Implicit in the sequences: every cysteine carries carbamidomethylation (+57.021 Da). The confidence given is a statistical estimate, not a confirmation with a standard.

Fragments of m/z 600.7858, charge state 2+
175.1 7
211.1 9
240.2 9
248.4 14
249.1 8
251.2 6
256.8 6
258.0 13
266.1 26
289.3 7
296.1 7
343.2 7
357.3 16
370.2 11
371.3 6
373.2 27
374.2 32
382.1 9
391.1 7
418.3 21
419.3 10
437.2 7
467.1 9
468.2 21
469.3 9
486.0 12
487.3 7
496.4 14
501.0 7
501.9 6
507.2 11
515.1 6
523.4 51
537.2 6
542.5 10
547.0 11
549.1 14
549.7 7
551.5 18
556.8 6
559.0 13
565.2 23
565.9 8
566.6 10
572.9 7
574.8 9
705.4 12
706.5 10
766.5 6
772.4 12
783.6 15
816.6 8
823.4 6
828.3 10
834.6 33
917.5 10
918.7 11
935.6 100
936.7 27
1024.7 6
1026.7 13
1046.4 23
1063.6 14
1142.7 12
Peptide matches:
1. HQTETGEGSVR - confident
Molecular formula: C47H77N17O20 | Precursor mass error: +3.3 ppm | Cleavages seen: 6 of 10 | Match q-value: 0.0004 | From protein: MAP kinase-activating death domain protein (MADD, A0AAA9S059) | Observed mass: 1199.557 Da
Assignments: y(9) at 935.6 | y(10)-H2O++ at 523.4 | y(8) at 834.6 | y(9) isotope at 936.7 | b(2) at 266.1 | y(4) at 418.3 | a(4) or y(9)++ at 468.2 | b(7) at 783.6 | y(10) at 1063.6 | b(2)-H2O at 248.4 | b(4) at 496.4 | b(10) at 1026.7 | y(7) at 705.4 | y(9)-H2O at 917.5 | y(8)-H2O at 816.6 | y(1) at 175.1 | y(3)-H2O at 343.2 | b(8)-NH3 at 823.4 | b(7)-NH3 at 766.5

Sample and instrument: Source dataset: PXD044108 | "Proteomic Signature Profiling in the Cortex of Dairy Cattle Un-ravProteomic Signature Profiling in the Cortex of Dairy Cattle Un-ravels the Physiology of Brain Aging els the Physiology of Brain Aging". Derived from Bos taurus. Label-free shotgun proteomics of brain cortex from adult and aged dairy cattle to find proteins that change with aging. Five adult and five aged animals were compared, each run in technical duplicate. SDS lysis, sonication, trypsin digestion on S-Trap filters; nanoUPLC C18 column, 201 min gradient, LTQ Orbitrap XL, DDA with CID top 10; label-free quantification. Conditions of this sample: material: brain cortex; health: healthy; treatment: adult (7-12 years). Proteolytic enzyme: trypsin. The fragmentation method was CID. Fragment masses are of low resolution, good to about 0.5 m/z.